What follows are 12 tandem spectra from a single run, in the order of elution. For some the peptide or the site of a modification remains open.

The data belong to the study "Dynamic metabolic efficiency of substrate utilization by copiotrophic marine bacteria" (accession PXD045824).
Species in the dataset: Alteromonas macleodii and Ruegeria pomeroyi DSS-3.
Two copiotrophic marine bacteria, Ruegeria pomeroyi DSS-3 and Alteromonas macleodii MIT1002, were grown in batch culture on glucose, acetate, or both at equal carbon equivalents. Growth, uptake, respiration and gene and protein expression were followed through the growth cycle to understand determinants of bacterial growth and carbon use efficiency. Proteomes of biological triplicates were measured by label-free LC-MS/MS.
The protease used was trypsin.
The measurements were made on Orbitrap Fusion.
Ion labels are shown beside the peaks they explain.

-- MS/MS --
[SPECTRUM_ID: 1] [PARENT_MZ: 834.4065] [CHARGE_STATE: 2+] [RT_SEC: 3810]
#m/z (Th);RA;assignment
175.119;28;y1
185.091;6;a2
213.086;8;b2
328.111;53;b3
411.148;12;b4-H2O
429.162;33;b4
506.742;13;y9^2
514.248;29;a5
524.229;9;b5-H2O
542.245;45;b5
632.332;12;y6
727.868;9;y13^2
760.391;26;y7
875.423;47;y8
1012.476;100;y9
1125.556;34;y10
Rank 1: PDDTLIHDQSAGIER selected as M+1
Assignment confidence: secure
Species: Ruegeria pomeroyi
Measured neutral mass: 1666.798 Da (M+1 peak)

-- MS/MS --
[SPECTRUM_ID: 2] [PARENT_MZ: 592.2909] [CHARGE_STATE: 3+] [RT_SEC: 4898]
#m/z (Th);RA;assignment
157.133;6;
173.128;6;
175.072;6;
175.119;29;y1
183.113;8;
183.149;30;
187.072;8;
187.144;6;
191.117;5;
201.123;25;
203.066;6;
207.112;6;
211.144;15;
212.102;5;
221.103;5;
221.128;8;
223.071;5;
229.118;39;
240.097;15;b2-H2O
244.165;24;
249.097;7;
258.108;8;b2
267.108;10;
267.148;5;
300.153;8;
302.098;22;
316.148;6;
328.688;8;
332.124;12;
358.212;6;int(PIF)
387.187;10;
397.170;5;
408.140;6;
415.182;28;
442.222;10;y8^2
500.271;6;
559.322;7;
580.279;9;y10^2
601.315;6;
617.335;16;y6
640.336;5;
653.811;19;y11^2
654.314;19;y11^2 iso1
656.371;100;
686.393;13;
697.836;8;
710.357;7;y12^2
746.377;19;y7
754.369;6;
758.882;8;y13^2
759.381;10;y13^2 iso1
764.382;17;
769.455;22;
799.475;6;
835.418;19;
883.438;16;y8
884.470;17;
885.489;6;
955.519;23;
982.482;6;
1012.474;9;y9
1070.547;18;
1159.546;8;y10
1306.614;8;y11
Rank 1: EQPIFFEHEGNSAIR selected as M+1
Assignment confidence: secure
Species: Ruegeria pomeroyi
Measured neutral mass: 1773.851 Da (M+1 peak)

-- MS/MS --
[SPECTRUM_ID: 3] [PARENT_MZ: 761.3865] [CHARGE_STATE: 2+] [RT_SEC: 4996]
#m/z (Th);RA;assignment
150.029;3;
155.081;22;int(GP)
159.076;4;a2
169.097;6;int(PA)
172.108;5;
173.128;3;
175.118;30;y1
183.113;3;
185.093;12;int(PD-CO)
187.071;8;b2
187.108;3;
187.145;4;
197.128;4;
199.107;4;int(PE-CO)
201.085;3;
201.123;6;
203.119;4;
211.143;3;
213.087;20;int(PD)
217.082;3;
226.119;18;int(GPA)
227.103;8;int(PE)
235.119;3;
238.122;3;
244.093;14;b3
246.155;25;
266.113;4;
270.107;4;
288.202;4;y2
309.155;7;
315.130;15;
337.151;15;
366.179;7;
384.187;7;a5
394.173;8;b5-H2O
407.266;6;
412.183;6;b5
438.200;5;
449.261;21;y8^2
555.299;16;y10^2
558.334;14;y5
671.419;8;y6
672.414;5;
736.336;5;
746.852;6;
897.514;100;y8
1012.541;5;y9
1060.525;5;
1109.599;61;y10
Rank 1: GEGPAPDPEIAQALR selected as M+1
Assignment confidence: secure
Species: Ruegeria pomeroyi
Measured neutral mass: 1520.758 Da (M+1 peak)

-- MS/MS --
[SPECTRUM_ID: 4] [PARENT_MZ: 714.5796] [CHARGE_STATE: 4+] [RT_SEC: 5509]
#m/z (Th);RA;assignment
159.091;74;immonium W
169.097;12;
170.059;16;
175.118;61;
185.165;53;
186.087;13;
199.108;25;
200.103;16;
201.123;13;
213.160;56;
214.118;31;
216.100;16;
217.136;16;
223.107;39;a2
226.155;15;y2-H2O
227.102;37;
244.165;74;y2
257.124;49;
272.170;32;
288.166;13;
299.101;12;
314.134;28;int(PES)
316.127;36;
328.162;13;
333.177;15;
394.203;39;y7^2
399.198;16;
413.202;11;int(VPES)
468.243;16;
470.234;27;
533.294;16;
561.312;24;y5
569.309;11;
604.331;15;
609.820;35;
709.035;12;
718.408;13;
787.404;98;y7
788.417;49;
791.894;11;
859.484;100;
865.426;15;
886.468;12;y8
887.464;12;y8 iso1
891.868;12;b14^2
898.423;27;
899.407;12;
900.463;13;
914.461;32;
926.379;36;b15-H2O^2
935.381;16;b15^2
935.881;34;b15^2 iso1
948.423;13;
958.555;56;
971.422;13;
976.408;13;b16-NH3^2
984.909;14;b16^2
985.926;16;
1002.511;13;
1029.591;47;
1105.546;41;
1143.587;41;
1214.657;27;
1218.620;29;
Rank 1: YSDDWHVDHMRDPQSVVPESVMPK selected as M+1
Assignment confidence: probable
Species: Ruegeria pomeroyi
Measured neutral mass: 2854.289 Da (M+1 peak)

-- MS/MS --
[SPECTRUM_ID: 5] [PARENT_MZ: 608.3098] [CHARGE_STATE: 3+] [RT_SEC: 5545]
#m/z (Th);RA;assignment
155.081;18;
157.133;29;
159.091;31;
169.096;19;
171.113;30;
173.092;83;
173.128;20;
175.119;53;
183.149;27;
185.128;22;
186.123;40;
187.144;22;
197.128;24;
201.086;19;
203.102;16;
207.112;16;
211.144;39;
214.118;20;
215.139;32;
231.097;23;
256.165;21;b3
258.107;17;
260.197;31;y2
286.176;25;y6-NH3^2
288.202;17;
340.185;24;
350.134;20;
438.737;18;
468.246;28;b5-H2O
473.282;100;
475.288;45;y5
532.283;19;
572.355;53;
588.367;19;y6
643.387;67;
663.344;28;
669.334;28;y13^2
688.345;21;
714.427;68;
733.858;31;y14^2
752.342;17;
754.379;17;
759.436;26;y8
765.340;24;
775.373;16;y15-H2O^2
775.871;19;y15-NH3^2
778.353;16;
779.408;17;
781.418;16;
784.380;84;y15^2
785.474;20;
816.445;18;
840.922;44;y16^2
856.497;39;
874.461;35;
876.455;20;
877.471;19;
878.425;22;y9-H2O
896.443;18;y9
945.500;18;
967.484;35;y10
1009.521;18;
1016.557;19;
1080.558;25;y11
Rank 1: AALTEEQLADGNLGSALK with a sodium ion in place of a proton (+21.982 Da); the site is not settled
Assignment confidence: probable
Species: Ruegeria pomeroyi
Measured neutral mass: 1821.908 Da

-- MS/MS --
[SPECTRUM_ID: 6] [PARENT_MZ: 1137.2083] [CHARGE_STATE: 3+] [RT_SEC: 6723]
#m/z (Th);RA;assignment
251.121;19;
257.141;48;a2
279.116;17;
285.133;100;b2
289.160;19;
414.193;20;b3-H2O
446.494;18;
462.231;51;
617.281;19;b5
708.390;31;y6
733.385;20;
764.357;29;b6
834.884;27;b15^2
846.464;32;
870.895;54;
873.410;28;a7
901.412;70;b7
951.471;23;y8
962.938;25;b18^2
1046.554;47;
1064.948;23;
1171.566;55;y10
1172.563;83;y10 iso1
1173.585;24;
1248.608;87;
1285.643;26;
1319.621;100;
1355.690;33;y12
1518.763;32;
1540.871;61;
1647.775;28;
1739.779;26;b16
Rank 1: HFFGQFHPALDANADANAQALGYENGYDLIK selected as M+2
Assignment confidence: probable
Species: Ruegeria pomeroyi
Measured neutral mass: 3408.603 Da (M+2 peak)

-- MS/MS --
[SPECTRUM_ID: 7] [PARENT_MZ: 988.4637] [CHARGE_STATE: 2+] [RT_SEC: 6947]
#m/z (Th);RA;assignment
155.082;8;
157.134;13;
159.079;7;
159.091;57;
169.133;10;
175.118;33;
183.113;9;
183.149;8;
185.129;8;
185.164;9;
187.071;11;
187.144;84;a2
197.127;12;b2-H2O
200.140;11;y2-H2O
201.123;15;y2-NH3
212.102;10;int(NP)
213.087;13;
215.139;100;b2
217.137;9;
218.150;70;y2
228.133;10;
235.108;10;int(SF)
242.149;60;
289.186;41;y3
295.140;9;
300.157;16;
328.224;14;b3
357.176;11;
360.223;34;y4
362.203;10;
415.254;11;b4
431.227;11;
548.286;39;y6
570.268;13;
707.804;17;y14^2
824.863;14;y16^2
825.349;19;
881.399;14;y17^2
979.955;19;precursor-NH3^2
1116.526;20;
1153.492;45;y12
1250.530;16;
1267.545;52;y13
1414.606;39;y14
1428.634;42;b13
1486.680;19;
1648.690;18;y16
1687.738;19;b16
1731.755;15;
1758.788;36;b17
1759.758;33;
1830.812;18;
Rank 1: TLISFFNPAGNEDGMAAAK plus a sodium ion in place of a proton (+21.982 Da), site not determined
Assignment confidence: probable
Species: Ruegeria pomeroyi
Measured neutral mass: 1974.913 Da

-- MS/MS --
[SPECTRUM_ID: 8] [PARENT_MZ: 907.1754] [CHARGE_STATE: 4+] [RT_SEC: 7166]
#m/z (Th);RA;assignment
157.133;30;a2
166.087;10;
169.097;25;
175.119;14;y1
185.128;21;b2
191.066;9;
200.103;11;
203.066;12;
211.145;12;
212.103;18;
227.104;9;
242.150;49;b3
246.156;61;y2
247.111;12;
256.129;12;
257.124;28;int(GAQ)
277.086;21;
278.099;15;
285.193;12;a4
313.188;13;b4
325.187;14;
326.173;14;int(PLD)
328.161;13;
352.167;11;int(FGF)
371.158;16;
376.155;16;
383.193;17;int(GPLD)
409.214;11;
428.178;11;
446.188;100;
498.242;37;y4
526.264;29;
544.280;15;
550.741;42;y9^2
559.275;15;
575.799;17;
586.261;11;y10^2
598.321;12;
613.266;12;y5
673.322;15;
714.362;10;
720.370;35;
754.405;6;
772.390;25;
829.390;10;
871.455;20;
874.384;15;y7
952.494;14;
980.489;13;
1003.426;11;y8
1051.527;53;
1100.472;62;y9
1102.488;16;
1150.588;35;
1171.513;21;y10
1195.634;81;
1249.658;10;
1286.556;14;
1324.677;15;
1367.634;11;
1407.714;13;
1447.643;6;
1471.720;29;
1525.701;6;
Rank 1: ALGAQFGFVNGWERPNYYGPLDAPENFDHDAR selected as M+2
Assignment confidence: favoured
Other candidates: ALGAQFGFVN[+0.9840]GWERPNYYGPLDAPENFDHDAR selected as M+1 - outside chance
A deamidated peptide is hard to tell from a heavier isotope of the unmodified one.
Species: Ruegeria pomeroyi
Measured neutral mass: 3624.672 Da (M+2 peak)

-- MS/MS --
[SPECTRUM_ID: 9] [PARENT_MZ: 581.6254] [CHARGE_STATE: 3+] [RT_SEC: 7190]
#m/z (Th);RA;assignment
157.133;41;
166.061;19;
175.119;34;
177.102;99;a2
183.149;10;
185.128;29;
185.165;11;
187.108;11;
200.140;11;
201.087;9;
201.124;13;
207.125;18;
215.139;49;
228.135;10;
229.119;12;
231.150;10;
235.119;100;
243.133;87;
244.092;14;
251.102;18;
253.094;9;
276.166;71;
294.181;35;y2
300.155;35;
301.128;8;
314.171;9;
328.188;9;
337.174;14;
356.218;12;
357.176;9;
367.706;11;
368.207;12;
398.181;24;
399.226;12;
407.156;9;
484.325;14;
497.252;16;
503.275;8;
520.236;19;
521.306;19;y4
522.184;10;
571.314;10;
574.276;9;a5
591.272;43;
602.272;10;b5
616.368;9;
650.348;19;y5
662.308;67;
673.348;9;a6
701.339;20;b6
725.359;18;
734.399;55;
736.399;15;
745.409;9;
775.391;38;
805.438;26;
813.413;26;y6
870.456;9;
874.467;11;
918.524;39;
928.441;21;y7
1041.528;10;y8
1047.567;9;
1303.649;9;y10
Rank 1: GFPHYVLDYENIFK selected as M+1
Assignment confidence: secure
Species: Ruegeria pomeroyi
Measured neutral mass: 1741.854 Da (M+1 peak)

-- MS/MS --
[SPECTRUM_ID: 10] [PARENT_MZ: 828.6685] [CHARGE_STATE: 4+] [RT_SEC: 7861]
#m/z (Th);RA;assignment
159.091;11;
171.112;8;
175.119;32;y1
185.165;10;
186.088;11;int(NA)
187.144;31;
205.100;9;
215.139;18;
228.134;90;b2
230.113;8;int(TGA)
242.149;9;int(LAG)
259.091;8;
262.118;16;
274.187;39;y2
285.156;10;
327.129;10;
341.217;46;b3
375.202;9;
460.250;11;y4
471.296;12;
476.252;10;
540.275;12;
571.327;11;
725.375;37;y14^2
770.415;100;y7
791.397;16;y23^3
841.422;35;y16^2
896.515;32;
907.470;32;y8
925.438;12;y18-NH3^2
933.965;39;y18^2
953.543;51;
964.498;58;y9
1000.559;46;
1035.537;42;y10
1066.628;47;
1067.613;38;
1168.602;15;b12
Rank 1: LNLVQNAGETGAYLNATMTEALAGHPNVGEVR selected as M+1
Assignment confidence: probable
Species: Ruegeria pomeroyi
Measured neutral mass: 3310.645 Da (M+1 peak)

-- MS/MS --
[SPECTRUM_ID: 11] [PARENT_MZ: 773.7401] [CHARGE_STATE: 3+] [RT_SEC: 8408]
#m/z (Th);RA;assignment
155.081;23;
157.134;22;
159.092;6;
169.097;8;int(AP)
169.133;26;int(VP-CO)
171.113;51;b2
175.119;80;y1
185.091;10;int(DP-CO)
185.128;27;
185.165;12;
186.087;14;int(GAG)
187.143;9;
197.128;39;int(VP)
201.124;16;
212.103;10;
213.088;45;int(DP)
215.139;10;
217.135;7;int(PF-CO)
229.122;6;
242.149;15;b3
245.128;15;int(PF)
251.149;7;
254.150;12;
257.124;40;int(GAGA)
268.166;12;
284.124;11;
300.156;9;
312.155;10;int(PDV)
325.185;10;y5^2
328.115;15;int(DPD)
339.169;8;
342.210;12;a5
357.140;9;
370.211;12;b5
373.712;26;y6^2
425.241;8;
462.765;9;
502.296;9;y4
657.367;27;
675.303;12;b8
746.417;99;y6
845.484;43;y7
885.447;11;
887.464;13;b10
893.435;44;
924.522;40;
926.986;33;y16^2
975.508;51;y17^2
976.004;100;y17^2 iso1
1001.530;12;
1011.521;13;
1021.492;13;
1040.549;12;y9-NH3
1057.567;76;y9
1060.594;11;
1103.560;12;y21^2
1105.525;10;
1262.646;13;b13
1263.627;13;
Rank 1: LGAGAPADLVLFDPDVPFVLDR, carrying a sodium ion in place of a proton (+21.982 Da) at an undetermined site
Assignment confidence: probable
Species: Ruegeria pomeroyi
Measured neutral mass: 2318.198 Da

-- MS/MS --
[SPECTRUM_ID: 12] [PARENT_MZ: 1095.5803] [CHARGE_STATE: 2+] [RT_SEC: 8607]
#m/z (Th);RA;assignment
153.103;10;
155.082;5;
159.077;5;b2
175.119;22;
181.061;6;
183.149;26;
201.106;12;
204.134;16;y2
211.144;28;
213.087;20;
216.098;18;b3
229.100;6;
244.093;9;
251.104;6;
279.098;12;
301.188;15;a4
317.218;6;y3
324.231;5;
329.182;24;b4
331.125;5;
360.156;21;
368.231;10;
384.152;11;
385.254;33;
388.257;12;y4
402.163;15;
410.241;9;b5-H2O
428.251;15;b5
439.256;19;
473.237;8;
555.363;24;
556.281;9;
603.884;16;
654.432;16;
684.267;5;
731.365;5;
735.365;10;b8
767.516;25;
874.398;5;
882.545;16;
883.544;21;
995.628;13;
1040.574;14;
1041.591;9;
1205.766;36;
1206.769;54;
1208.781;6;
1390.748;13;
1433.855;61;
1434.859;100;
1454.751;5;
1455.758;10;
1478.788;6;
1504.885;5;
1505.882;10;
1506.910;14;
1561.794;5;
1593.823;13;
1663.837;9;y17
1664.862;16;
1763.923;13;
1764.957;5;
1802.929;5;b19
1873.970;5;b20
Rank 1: SAGIVVADSPATLGEAVLEAIGK, carrying a sodium ion in place of a proton (+21.982 Da) at an undetermined site
Assignment confidence: uncertain
Measured neutral mass: 2189.146 Da